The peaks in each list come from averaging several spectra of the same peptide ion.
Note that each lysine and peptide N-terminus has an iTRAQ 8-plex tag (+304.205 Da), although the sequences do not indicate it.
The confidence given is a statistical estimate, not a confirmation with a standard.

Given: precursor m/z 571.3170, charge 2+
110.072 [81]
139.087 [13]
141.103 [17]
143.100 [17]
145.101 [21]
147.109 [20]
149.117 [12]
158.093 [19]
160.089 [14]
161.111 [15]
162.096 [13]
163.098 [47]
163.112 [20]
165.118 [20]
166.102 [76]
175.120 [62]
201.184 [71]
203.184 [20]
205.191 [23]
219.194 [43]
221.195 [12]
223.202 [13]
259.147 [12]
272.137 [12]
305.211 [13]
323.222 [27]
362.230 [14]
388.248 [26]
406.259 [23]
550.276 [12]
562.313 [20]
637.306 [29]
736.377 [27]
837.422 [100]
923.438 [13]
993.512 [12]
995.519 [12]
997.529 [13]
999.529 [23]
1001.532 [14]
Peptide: TVSGFGNR
Estimated confidence: 99%
Runners-up: nothing close
Monoisotopic mass: 1140.6194 Da
Bond coverage: 4 of 7
Order not fixed by the main ion series: G4-N7
Marked peaks: 175.120 [y1] | 550.276 [y5] | 637.306 [y6] | 736.377 [y7] | 406.259 [b1] | 158.093 [y1-NH3] | 272.137 [y2-NH3] | 562.313 [p-H2O^2] | 305.211 [tag ion]

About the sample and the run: The sample derives from Escherichia coli. Fragmentation: HCD.